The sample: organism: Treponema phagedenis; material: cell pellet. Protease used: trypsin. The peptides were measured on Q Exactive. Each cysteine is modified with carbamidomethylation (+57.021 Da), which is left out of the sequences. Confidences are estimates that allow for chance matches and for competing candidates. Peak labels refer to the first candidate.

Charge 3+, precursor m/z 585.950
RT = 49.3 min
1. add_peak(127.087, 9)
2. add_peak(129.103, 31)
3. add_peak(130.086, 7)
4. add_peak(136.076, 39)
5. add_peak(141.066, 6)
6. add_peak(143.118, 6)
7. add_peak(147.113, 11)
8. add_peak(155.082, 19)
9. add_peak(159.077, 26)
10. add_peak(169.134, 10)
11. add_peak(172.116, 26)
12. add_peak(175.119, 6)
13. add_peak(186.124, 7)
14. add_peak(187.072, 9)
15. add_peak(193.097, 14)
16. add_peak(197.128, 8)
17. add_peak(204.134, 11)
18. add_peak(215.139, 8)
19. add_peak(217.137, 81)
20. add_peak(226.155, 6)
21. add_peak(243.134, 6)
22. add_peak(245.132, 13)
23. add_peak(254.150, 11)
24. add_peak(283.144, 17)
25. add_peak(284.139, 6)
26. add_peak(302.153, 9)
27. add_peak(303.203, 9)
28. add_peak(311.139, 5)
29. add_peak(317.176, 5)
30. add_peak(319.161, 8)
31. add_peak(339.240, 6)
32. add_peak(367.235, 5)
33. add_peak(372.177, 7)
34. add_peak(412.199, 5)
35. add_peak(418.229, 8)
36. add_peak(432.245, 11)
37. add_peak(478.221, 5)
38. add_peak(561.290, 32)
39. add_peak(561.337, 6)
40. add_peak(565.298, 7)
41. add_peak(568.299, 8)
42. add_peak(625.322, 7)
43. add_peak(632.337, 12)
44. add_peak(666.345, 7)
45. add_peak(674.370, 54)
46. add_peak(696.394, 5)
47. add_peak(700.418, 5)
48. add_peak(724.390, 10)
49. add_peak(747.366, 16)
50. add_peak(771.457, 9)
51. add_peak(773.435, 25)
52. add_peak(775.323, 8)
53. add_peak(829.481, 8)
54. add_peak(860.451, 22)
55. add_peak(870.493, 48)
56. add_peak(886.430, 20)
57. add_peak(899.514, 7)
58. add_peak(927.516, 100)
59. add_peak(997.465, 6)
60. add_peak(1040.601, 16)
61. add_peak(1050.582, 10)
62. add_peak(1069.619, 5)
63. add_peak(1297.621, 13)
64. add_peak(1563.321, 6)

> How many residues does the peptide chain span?
Residue count: 16.

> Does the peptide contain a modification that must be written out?
No reportable modification.

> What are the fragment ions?
y1 147.113 | y3 319.161 | y4 418.229 | y5 565.298 | y6 666.345 | y8 886.430 | y11 1297.621 | b2 187.072 | y1-H2O 129.103 | y1-NH3 130.086 | y9-NH3 997.465 | a2 159.077 | imm(Y) 136.076

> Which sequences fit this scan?
DASGKPWQGYTFVGDK
Match confidence: confident
Probable second peptide in the scan: MLGPVIEEVGK, 2+, precursor 586.32. Ions: y2 204.134 | b2 245.132 | b3 302.153 | y3 303.203 | y4 432.245 | y5 561.290 | y6 674.370 | y7 773.435 | y8 870.493 | y9 927.516 | y10 1040.601